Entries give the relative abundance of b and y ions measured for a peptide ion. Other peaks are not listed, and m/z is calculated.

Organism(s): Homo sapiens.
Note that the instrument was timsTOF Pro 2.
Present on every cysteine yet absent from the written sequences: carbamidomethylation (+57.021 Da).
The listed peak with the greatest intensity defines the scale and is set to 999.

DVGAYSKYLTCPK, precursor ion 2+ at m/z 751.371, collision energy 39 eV
215.103 586 b2
244.166 190 y2
272.124 818 b3
343.161 439 b4
404.196 353 y3
505.244 319 y4
506.225 405 b5
593.257 327 b6
618.328 422 y5
721.352 560 b7
781.391 999 y6
909.486 370 y7
996.518 207 y8
997.499 379 b9
1098.547 86 b10
1159.582 95 y9
1230.619 319 y10
1287.640 388 y11

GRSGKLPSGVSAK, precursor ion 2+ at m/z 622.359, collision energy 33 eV
301.162 770 b3
305.182 999 y3
404.250 164 y4
599.362 672 b6
645.357 213 y7
939.537 475 b10
1097.606 164 b12

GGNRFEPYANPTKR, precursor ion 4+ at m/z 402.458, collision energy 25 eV
251.161 685 y4²⁺
303.214 540 y2
379.683 685 b7²⁺
385.194 999 b4
404.262 282 y3
425.233 508 y7²⁺
473.759 467 y8²⁺
501.314 781 y4
532.263 491 b5
615.357 193 y5
661.305 298 b6
686.394 822 y6
849.458 314 y7

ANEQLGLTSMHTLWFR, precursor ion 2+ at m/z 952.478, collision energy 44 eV
186.087 999 b2
315.130 768 b3
322.187 200 y2
443.188 860 b4
508.267 707 y3
556.273 968 b5
613.294 738 b6
621.351 230 y4
722.398 415 y5
726.378 400 b7
859.457 154 y6
990.498 323 y7
1045.498 384 b10
1077.530 338 y8
1178.578 738 y9
1182.557 753 b11
1291.662 154 y10
1348.683 522 y11
1461.767 154 y12
1589.826 154 y13

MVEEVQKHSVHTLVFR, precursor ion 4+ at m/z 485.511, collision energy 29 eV
322.187 482 y2
360.159 388 b3
386.727 564 y6²⁺
421.256 976 y3
534.340 999 y4
548.307 670 y9²⁺
612.354 141 y10²⁺
635.388 364 y5
772.446 435 y6
790.439 270 y13²⁺
871.515 118 y7
904.494 153 y15²⁺
958.547 118 y8
1095.606 623 y9

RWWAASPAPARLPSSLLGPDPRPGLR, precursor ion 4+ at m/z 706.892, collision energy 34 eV
348.219 999 y6²⁺
442.277 116 y4
482.770 293 y9²⁺
600.304 101 b4
625.831 272 b11²⁺
671.341 121 b5
695.431 66 y6
731.412 121 y14²⁺
874.473 55 b16²⁺
1065.566 389 b20²⁺